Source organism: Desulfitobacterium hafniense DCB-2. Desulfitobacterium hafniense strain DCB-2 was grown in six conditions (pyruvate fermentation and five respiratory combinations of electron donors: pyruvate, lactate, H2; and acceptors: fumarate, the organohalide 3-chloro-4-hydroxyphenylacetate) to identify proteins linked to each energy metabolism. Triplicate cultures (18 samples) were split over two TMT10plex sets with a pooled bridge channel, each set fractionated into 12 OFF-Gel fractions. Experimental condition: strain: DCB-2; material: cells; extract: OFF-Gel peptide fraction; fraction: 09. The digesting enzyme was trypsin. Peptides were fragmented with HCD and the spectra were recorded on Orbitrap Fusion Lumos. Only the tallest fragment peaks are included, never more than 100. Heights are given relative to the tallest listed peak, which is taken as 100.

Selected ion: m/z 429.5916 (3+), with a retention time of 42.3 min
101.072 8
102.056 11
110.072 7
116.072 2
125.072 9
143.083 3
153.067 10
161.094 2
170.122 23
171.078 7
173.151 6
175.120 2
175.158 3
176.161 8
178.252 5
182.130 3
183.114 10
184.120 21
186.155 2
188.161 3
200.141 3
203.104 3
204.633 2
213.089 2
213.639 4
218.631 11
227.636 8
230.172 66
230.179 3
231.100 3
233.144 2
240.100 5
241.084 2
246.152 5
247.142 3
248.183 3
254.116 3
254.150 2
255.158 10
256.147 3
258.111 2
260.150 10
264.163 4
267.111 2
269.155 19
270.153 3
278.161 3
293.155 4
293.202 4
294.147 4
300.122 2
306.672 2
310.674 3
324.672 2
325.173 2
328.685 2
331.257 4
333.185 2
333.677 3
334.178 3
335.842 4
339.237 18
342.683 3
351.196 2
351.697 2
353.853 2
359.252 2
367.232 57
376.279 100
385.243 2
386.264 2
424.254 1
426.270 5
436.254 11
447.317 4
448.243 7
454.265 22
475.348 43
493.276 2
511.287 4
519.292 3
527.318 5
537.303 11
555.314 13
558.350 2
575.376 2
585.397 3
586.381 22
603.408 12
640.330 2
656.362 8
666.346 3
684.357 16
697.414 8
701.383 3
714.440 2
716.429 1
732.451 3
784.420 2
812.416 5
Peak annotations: 376.279 = y1 | 230.172 = whole tag | 367.232 = b1 | 475.348 = y2 | 454.265 = b2 | 586.381 = y3-NH3 | 184.120 = b1++ | 269.155 = b3-H2O++ | 339.237 = a1 | 684.357 = b4 | 555.314 = b3 | 603.408 = y3 | 537.303 = b3-H2O | 218.631 = b2-H2O++ | 436.254 = b2-H2O | 102.056 = immonium E | 656.362 = a4 | 101.072 = immonium Q | 227.636 = b2++ | 110.072 = immonium H | 240.100 = internal EQ-H2O | 426.270 = a2 | 527.318 = a3 | 812.416 = b5 | 278.161 = b3++ | 732.451 = y4 | 342.683 = b4++ | 333.677 = b4-H2O++ | 203.104 = internal TE-CO | 666.346 = b4-H2O | 231.100 = internal TE | 585.397 = y3-H2O | 359.252 = y1-NH3 | 784.420 = a5 | 258.111 = internal EQ | 714.440 = y4-H2O | 213.089 = internal TE-H2O
Putative IDs:
#1 [TMT6plex]-HSTEQVK[TMT6plex] 0.99
Monoisotopic mass: 1285.7396 Da
Intensity explained: 69%
Cleavages seen: 6 of 6
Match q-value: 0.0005
Organism: Desulfitobacterium hafniense
Measured neutral mass: 1285.753 Da